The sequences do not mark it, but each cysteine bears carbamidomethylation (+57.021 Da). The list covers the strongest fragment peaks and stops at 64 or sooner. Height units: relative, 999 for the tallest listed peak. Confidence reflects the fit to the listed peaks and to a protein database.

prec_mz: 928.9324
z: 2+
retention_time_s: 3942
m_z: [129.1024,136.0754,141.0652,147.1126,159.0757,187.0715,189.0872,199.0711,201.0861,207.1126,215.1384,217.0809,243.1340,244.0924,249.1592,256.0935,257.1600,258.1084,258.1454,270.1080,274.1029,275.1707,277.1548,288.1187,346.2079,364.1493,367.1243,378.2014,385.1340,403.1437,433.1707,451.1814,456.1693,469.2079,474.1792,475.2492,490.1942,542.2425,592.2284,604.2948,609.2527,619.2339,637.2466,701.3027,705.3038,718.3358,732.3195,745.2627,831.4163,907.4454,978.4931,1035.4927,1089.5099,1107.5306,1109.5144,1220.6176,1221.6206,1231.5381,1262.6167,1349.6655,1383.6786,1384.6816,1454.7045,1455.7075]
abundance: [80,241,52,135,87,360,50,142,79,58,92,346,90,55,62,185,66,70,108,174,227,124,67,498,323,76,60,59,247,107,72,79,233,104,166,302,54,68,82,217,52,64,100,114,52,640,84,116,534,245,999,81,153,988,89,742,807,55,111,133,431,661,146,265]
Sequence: GESEAYLEFLNEEAQK
How sure: 99%
Formula: C81H121N19O31
Calculated mass: 1855.8476 Da
Precursor mass error: +1.4 ppm
Explained intensity: 86%
Bond coverage: 14 of 15
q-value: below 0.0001
Observed mass: 1855.850 Da
Peak assignments: y1-H2O at 129.1024; imm. Y at 136.0754; y1 at 147.1126; a2 at 159.0757; b2 at 187.0715; int ES-CO at 189.0872; int ES-H2O at 199.0711; int EA at 201.0861; int LE-CO at 215.1384; int ES at 217.0809; int LE at 243.1340; int NE at 244.0924; int YL-CO at 249.1592; b3-H2O at 256.0935; y2-H2O at 257.1600; y2-NH3 at 258.1454; int SEA-H2O at 270.1080; b3 at 274.1029; y2 at 275.1707; int YL at 277.1548; int SEA at 288.1187; y3 at 346.2079; int EAY at 364.1493; b4-H2O at 385.1340; b4 at 403.1437; int SEAY at 451.1814; b5-H2O at 456.1693; b5 at 474.1792; y4 at 475.2492; y5 at 604.2948; a6 at 609.2527; b6-H2O at 619.2339; b6 at 637.2466; y6-NH3 at 701.3027; y6 at 718.3358; b7-H2O at 732.3195; y7 at 831.4163; y8 at 978.4931; y9-H2O at 1089.5099; y9 at 1107.5306; y10 at 1220.6176; y10 13C at 1221.6206; y11 at 1383.6786; y11 13C at 1384.6816; y12 at 1454.7045

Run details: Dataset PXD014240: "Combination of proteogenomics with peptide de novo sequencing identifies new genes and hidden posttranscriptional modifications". This one is from Sordaria macrospora. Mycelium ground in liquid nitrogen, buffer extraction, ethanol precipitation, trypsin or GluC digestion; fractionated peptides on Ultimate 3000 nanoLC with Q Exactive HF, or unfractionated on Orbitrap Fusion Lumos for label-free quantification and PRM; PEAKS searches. Experimental condition: strain: R19027 (wild type); genotype: wild type; genome: PRJNA391581; material: mycelium; time: 7 days; medium: BMM liquid medium; method: trypsin digestion, pH 8. The digest was prepared with trypsin.